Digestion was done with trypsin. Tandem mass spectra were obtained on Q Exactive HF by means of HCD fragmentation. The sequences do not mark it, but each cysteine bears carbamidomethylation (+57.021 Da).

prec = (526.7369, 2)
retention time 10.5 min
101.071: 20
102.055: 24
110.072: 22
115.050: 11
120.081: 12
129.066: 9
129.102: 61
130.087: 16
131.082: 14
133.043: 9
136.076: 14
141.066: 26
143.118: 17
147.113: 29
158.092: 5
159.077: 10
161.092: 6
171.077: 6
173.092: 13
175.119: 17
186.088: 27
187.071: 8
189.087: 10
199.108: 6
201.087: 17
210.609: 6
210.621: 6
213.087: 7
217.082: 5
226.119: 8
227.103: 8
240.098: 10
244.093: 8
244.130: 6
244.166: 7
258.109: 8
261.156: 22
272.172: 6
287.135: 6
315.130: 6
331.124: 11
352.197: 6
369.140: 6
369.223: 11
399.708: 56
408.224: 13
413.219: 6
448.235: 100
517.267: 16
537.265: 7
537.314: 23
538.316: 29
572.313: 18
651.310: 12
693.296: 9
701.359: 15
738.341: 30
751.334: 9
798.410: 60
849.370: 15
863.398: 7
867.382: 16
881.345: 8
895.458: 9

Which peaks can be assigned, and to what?
imm E (102.055), b2 (115.050), imm F (120.081), y1-H2O (129.102), y1-NH3 (130.087), y1 (147.113), a3 (158.092), b3 (186.088), internal-GAE-H2O (240.098), y2-NH3 (244.130), internal-GAE (258.109), y2 (261.156), a4 (287.135), b4 (315.130), internal-ESN (331.124), y3 (408.224), y4 (537.265), y5 (651.310), y6 (738.341), y7-H2O (849.370), y7 (867.382)

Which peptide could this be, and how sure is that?
GGAESNEFNK
Conf.: 99%

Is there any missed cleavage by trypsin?
No, none.

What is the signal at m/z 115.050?
That peak, m/z 115.050, is b2: the first 2 residues (GG), charge 1+.

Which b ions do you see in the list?
b2, b3 and b4.